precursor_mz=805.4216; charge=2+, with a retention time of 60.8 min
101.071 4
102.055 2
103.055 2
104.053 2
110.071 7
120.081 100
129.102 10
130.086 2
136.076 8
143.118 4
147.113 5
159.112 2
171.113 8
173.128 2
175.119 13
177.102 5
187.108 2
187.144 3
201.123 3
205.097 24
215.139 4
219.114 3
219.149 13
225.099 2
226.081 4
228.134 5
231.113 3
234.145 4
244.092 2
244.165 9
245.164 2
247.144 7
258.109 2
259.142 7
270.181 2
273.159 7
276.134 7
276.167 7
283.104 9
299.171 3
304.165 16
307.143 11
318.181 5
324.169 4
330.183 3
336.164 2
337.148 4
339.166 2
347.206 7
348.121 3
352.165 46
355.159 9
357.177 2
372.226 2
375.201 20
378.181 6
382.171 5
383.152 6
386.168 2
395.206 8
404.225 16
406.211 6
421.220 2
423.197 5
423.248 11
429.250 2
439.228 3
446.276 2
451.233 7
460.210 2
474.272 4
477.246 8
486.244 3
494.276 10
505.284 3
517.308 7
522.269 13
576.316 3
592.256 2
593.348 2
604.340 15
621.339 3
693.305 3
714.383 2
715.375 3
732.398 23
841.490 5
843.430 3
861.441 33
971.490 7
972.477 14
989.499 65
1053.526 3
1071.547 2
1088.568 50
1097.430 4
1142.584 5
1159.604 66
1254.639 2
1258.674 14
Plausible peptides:
1. FGFVAVQEQSLGATR (almost certain)
PTMs: none; Formula: C72H112N20O22; Theoretical neutral mass: 1608.8260 Da; Precursor mass error: +1.6 ppm; Matched intensity: 75%; Bond coverage: 13 of 14; Measured neutral mass: 1608.829 Da; Order taken from the database: F1-G2
Annotated peaks: {"120.081": "immonium F", "1159.604": "y11", "989.499": "y9", "1088.568": "y10", "352.165": "b3", "861.441": "y8", "205.097": "b2", "732.398": "y7", "375.201": "int(GFVA)", "404.225": "y4", "304.165": "int(GFV)", "604.340": "y6", "972.477": "y9-NH3", "1258.674": "y12", "522.269": "b5", "219.149": "int(FV-CO)", "175.119": "y1", "494.276": "a5", "171.113": "int(VA)", "517.308": "y5", "451.233": "b4", "276.167": "y2", "347.206": "y3", "259.142": "y2-NH3", "971.490": "y9-H2O", "247.144": "int(FV)", "318.181": "int(FVA)", "228.134": "int(VQ)", "177.102": "a2", "1142.584": "y11-NH3", "101.071": "immonium Q", "143.118": "int(VA-CO)", "324.169": "a3", "715.375": "y7-NH3", "843.430": "y8-H2O", "201.123": "int(SL)", "486.244": "y9-H2O 2+", "621.339": "b6", "299.171": "int(AVQ)", "270.181": "int(VAV)", "593.348": "a6", "258.109": "int(QE)", "1071.547": "y10-NH3", "102.055": "immonium E", "173.128": "int(SL-CO)", "339.166": "int(VQE-H2O)", "357.177": "int(VQE)", "386.168": "int(QEQ)", "714.383": "y7-H2O"}

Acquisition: The biological source of the sample is Drosophila melanogaster. The protease here was trypsin. Which instrument and fragmentation? Q Exactive and HCD.